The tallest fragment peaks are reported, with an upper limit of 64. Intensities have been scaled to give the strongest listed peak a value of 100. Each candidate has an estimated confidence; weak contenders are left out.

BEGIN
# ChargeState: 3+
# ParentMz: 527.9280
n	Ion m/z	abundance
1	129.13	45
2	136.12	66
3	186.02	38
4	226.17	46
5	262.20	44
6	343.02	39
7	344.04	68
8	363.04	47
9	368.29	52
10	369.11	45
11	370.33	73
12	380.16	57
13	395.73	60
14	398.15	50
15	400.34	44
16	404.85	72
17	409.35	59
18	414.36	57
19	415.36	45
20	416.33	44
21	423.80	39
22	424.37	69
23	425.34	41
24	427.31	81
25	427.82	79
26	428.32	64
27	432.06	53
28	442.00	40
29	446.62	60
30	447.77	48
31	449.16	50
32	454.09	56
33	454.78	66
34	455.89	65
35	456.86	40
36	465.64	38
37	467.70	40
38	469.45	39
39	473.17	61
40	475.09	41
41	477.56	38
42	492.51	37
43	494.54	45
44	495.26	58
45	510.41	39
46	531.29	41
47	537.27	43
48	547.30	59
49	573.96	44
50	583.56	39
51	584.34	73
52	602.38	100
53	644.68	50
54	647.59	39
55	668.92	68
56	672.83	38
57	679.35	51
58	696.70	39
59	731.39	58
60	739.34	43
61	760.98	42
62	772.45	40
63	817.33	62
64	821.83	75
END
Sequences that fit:
1. KLGAGEM(ox)NYEQVAR | fairly high
PTMs: oxidation on M7 | Molecular formula: C66H108N20O23S | Calculated monoisotopic mass: 1580.7617 Da | Precursor error: +0.3 ppm | Bond coverage: 6 of 13 | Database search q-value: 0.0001 | Source protein: Peptidase M16C associated (Tery_1179, Q116N7) | Position in protein: 593-606 | Species: Trichodesmium erythraeum | Neutral mass: 1580.762 Da | Stretches of unproven order: K1-A4, E6-N8, Q11-V12, A13-R14
Matched peaks: Imm-Y 136.12, b4 370.33, b8^2 409.35, b5 427.31, y4 473.17, y5 602.38, b12^2 668.92, b8 817.33

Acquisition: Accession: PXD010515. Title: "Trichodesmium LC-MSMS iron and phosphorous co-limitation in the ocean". Derived from Trichodesmium erythraeum IMS101. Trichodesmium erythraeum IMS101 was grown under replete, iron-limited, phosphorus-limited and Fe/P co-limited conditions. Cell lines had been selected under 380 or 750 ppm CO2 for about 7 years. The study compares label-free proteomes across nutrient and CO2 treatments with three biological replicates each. Proteolytic enzyme: trypsin. MS used: Orbitrap Fusion. Fragment tolerance: 0.5 m/z.